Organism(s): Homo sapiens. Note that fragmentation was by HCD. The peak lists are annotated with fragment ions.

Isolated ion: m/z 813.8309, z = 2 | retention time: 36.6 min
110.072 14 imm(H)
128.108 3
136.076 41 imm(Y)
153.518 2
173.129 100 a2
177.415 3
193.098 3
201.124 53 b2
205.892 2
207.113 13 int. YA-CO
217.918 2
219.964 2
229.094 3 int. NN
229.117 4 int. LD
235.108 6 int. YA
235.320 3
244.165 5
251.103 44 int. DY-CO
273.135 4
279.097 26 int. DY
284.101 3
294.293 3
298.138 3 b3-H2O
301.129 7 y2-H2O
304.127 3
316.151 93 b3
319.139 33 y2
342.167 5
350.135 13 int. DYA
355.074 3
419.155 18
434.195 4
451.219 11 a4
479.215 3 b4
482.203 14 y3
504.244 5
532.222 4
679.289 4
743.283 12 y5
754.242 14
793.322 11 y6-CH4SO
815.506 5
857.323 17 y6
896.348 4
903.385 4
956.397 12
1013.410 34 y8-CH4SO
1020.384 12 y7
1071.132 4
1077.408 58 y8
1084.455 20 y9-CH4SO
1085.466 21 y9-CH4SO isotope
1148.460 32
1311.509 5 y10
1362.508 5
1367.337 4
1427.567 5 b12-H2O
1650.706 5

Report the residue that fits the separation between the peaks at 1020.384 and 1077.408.
A residue mass of 57.021, that of glycine (G), matches the observed gap of 57.024.

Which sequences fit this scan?
SLDYAGYNNM(ox)YHY
Estimated confidence: 0.99

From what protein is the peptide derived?
Noelin (OLFM1, Q99784), residues 335 to 347.

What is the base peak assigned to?
m/z 173.129 is a2: the first 2 residues (SL), charge 1+, minus CO.

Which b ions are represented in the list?
b2, b3 and b4.